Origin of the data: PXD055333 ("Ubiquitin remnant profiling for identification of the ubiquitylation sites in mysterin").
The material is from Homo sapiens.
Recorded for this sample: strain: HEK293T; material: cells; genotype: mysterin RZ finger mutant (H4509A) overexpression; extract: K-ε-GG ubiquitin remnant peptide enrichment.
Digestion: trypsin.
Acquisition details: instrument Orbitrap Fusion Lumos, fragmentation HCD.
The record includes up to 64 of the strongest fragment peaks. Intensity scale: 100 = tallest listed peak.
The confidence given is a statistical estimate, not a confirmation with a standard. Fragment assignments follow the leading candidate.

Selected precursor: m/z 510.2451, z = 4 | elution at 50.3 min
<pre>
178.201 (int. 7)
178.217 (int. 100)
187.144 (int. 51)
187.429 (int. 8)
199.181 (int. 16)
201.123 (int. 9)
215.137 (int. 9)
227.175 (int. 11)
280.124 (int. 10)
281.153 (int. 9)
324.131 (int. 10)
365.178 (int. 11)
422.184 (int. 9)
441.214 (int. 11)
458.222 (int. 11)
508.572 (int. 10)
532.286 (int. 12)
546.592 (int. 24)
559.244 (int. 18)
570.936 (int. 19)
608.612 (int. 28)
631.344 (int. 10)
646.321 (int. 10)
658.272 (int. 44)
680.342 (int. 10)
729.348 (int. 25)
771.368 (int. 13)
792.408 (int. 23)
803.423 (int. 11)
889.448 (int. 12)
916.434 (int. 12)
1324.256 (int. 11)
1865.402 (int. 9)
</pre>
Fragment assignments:
422.184: y3
559.244: y4
280.124: y4^2
729.348: y6
365.178: y6^2
458.222: y7^2
546.592: y12^3
608.612: y14^3
215.137: b2
187.144: a2
324.131: internal-DAH
Putative peptide: TLDAHEDK(gg)VWGLHC(cam)SR
Conf.: highly likely
Mods: a diglycine remnant of ubiquitin on K8 and carbamidomethylation on C14
Formula: C86H132N28O28S
Calculated mass: 2036.9487 Da
Error: +1.3 ppm
Matched intensity: 35%
Cleavages seen: 6 of 15
Protein match: Transducin beta-like protein 3 (TBL3, Q12788)
Location: 600-615
Organism: Homo sapiens
Observed mass: 2036.951 Da